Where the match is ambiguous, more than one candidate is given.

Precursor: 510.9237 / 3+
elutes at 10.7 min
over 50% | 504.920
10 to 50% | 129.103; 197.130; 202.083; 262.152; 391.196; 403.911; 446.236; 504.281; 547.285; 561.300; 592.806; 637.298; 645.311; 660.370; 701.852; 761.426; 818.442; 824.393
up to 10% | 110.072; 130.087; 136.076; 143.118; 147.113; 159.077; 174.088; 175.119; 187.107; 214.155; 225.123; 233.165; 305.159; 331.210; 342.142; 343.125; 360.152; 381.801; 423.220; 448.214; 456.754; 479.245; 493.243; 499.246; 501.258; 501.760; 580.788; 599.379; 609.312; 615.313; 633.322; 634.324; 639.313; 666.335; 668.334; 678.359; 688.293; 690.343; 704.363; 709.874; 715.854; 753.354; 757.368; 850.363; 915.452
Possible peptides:
  QLERENAE(+57.02)LESR: 50%
  QLERENAELE(+57.02)SR: 20%
  other: 30%
These differ only in where the modification sits.
Matched peaks under the best match:
y1: 175.119
a2: 214.155
b2-NH3: 225.123
y2: 262.152
y3: 391.196
y4: 504.281
p-H2O 3+: 504.920
y9 2+: 580.788
b5-NH3: 639.313
y10 2+: 645.311
y5: 690.343
y11 2+: 701.852
b6-NH3: 753.354
b7-NH3: 824.393

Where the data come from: The peptides come from proteins digested with trypsin. Acquired on Orbitrap Fusion Lumos with HCD.